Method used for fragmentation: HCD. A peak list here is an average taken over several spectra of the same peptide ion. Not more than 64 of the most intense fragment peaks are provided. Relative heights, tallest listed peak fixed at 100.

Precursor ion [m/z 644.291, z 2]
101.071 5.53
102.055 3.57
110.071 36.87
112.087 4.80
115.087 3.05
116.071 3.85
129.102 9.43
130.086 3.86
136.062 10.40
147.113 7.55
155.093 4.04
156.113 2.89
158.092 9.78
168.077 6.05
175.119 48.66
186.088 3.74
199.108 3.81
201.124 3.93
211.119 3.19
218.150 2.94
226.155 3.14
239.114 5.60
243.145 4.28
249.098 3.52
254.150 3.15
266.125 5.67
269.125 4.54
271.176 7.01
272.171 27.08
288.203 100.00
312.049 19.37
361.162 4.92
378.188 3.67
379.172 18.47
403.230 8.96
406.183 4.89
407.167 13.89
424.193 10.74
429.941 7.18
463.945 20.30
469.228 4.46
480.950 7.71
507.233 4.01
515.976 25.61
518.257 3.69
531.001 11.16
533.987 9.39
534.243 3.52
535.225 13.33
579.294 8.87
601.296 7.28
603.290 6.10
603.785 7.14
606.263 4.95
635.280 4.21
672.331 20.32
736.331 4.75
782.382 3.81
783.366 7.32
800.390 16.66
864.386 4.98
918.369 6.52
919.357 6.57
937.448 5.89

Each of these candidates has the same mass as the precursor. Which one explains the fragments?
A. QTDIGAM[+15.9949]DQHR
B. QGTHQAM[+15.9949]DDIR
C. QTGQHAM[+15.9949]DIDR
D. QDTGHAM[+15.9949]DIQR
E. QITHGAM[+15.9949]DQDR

QGTHQAM[+15.9949]DDIR, listed as B. Count the b and y ions that match: 1 for A, 8 for B, 4 for C, 1 for D and 2 for E.

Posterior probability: 0.99
Annotated peaks: 175.119 = y(1), 288.203 = y(2), 403.230 = y(3), 518.257 = y(4), 736.331 = y(6), 864.386 = y(7), 186.088 = b(2), 424.193 = b(4), 271.176 = y(2)-NH3, 601.296 = y(5)-CH4SO, 672.331 = y(6)-CH4SO, 800.390 = y(7)-CH4SO, 937.448 = y(8)-CH4SO, 168.077 = b(2)-H2O, 269.125 = b(3)-H2O, 406.183 = b(4)-H2O, 407.167 = b(4)-NH3, 534.243 = b(5)-H2O, 535.225 = b(5)-NH3, 606.263 = b(6)-NH3, 101.071 = a(1), 158.092 = a(2), 635.280 = precursor-H2O^2+, 211.119 = internal TH-CO, 239.114 = internal TH, 266.125 = internal HQ, 110.071 = imm(H), 112.087 = imm(R-NH3)